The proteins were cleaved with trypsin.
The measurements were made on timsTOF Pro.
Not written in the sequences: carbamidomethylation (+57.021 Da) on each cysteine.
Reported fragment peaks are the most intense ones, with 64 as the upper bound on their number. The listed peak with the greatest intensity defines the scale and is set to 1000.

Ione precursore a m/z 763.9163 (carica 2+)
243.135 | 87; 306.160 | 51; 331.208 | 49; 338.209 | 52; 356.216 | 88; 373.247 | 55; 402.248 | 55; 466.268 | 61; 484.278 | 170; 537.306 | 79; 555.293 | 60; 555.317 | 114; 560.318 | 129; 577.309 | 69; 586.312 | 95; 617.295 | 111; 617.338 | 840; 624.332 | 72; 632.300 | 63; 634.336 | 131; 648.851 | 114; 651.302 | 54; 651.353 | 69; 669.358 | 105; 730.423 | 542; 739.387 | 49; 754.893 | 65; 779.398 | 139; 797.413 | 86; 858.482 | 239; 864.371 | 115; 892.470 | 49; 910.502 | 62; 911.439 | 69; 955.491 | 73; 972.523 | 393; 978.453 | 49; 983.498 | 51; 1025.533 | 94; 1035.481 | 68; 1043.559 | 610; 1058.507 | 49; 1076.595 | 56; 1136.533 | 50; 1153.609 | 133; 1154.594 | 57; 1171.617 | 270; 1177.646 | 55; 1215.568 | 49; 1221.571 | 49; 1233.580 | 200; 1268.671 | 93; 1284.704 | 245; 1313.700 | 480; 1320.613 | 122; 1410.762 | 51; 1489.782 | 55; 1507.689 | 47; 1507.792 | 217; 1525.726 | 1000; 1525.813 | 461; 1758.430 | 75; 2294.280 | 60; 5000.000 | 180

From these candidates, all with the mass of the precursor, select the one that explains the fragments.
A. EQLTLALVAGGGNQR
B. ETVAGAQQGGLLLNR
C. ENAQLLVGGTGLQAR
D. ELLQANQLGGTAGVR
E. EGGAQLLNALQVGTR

(D)

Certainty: 99%
Annotation: 331.208 y3, 402.248 y4, 560.318 y6, 617.338 y7, 730.423 y8, 858.482 y9, 972.523 y10, 1043.559 y11, 1171.617 y12, 586.312 y12++, 1284.704 y13, 243.135 b2, 356.216 b3, 484.278 b4, 555.317 b5, 669.358 b6, 797.413 b7, 910.502 b8, 955.491 y10-NH3, 1153.609 y12-H2O, 1154.594 y12-NH3, 577.309 y12-H2O++, 634.336 y13-NH3++, 338.209 b3-H2O, 466.268 b4-H2O, 537.306 b5-H2O, 651.353 b6-H2O, 779.398 b7-H2O